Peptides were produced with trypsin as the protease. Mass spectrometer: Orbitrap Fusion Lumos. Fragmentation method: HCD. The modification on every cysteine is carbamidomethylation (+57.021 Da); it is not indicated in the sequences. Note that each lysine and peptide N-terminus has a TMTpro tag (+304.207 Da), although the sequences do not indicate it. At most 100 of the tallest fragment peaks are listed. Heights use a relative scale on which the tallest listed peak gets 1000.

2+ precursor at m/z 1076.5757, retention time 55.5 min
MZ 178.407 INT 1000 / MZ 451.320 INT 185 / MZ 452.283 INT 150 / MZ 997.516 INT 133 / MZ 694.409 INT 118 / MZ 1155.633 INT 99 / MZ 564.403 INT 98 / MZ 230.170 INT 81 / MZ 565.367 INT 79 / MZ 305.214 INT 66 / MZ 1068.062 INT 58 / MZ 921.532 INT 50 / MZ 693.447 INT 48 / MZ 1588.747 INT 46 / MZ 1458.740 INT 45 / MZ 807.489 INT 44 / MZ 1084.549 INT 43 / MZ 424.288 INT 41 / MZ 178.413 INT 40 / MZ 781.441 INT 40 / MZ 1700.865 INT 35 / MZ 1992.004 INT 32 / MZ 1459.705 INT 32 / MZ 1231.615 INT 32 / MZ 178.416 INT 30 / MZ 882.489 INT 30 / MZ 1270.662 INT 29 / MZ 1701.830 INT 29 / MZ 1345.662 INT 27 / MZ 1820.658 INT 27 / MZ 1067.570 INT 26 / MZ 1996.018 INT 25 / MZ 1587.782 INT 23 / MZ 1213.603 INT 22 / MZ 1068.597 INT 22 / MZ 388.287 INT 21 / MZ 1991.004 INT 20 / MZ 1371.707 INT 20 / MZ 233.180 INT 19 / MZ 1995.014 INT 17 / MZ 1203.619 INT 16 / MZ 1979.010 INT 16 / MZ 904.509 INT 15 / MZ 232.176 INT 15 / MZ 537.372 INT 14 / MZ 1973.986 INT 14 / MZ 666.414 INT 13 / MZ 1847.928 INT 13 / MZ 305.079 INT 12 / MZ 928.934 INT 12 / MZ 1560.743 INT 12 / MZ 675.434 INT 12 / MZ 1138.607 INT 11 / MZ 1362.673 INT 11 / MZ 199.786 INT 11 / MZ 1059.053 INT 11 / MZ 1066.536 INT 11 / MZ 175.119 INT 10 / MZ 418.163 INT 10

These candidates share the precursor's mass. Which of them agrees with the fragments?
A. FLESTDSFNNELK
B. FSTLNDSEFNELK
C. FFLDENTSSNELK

The peptide is FLESTDSFNNELK (A). Totals of matched b and y ions: 24 for A, 10 for B and 10 for C.

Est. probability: 0.99
Peak annotations:
- y1, 451.320
- y2, 564.403
- y3, 693.447
- y4, 807.489
- y5, 921.532
- y6, 1068.597
- y7, 1155.633
- y8, 1270.662
- y9, 1371.707
- y10, 1458.740
- y11, 1587.782
- y12, 1700.865
- b1, 452.283
- b2, 565.367
- b3, 694.409
- b4, 781.441
- b5, 882.489
- b6, 997.516
- b7, 1084.549
- b8, 1231.615
- b9, 1345.662
- b10, 1459.705
- b11, 1588.747
- b12, 1701.830
- y3-18, 675.434
- y5-17, 904.509
- y7-17, 1138.607
- b7-18, 1066.536
- b8-18, 1213.603
- a1, 424.288
- a2, 537.372
- a3, 666.414
- a8, 1203.619
- a11, 1560.743
- parent-18^2, 1067.570
- parent-17^2, 1068.062
- cleaved tag, 305.214